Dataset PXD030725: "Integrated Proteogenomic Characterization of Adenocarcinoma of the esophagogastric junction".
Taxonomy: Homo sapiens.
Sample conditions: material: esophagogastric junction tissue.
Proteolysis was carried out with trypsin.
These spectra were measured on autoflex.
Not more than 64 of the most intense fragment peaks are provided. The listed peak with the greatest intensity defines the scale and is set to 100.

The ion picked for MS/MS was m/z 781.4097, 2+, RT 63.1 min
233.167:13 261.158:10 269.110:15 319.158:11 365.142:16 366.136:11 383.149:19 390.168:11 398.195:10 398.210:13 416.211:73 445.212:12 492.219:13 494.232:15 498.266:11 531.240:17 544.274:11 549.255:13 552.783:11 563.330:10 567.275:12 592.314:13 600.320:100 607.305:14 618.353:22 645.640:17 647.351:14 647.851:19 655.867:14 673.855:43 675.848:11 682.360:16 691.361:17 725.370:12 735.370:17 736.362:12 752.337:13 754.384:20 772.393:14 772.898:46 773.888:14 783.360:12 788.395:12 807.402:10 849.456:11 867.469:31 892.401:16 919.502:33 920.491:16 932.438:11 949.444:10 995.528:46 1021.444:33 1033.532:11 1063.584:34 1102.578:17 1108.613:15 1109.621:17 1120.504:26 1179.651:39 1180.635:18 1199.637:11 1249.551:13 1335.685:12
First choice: LFGAVEHLQLANSY
How sure: 0.99
Alternative assignments: nothing close
Mods: none | Elemental formula: C72H108N18O21 | Theoretical neutral mass: 1560.7936 Da | Precursor mass error: +7.2 ppm | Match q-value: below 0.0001 | Protein: Lipase maturation factor 2 (LMF2, Q9BU23) | Location: 439-452 | Measured neutral mass: 1560.805 Da | Stretches of unproven order: L1-F2, G3-H7, S13-Y14
Peak assignments:
233.167 13 a2
261.158 10 b2
269.110 15 y2
319.158 11 unknown
365.142 16 y3-H2O
366.136 11 unknown
383.149 19 y3
390.168 11 unknown
398.195 10 unknown
398.210 13 unknown
416.211 73 unknown
445.212 12 unknown
492.219 13 unknown
494.232 15 unknown
498.266 11 b9 2+
531.240 17 unknown
544.274 11 unknown
549.255 13 unknown
552.783 11 unknown
563.330 10 unknown
567.275 12 y5
592.314 13 unknown
600.320 100 unknown
607.305 14 unknown
618.353 22 unknown
645.640 17 unknown
647.351 14 b12 2+
647.851 19 b12 2+ M+1
655.867 14 unknown
673.855 43 unknown
675.848 11 unknown
682.360 16 unknown
691.361 17 unknown
725.370 12 unknown
735.370 17 unknown
736.362 12 unknown
752.337 13 unknown
754.384 20 b7
772.393 14 prec-H2O 2+
772.898 46 unknown
773.888 14 unknown
783.360 12 unknown
788.395 12 unknown
807.402 10 unknown
849.456 11 b8-H2O
867.469 31 b8
892.401 16 unknown
919.502 33 unknown
920.491 16 unknown
932.438 11 unknown
949.444 10 unknown
995.528 46 b9
1021.444 33 unknown
1033.532 11 unknown
1063.584 34 unknown
1102.578 17 unknown
1108.613 15 b10
1109.621 17 b10 M+1
1120.504 26 unknown
1179.651 39 b11
1180.635 18 unknown
1199.637 11 unknown
1249.551 13 unknown
1335.685 12 unknown